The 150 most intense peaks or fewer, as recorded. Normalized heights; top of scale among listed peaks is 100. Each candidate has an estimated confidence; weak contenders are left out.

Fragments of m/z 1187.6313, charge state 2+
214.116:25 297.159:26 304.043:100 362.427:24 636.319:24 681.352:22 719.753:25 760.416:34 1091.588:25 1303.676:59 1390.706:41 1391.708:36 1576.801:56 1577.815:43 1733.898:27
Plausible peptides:
1. VNTVDLGVSVSPDLAFGLTADGVK (toss-up)
Precursor neutral mass: 2373.248 Da
Marked peaks:
y8: 760.416
y11: 1091.588
y13: 1303.676
y14: 1390.706
y16: 1576.801
b2: 214.116
b7-18: 681.352
y14+i: 1391.708
y16+i: 1577.815

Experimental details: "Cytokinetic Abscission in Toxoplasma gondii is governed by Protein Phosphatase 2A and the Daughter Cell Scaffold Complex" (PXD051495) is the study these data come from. The sample comes from Toxoplasma gondii. Enzyme: trypsin. Acquisition instrument: Q Exactive HF.